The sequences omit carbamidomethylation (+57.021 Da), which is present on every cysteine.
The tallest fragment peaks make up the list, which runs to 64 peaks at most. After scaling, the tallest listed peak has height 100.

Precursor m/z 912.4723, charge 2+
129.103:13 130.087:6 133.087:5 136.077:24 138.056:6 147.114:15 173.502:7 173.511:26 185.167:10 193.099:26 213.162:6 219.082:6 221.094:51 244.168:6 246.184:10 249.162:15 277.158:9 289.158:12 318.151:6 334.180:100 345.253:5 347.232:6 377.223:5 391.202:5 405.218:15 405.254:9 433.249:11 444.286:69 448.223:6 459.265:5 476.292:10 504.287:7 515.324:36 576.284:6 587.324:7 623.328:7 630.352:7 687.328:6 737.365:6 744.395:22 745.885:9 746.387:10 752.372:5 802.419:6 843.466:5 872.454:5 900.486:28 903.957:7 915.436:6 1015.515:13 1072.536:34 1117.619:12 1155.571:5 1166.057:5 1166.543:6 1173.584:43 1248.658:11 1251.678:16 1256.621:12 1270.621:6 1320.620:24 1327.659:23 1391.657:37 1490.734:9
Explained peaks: 147.11 = y1, 246.18 = y2, 345.25 = y3, 1117.62 = y10, 1248.66 = y11, 745.89 = y13²⁺, 221.09 = b2, 334.18 = b3, 448.22 = b4, 576.28 = b5, 129.10 = y1-H2O, 130.09 = y1-NH3, 193.10 = a2, 903.96 = precursor-NH3²⁺, 136.08 = immonium Y, 746.39 = y13²⁺ iso1
Candidate peptides:
#1 YGLNQMADEKESLVVK | 0.99
Chemical formula: C79H130N20O27S
Error: +9.1 ppm
Explained intensity: 33%
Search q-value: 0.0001
Protein's organism: Saccharomyces cerevisiae

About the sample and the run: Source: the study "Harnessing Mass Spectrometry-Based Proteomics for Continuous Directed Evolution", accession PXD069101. The biological material was derived from Saccharomyces cerevisiae. Conditions of this sample: method: nano C18 LC, Orbitrap Fusion DDA, label-free. Proteolytic enzyme: trypsin. Frag. method: HCD.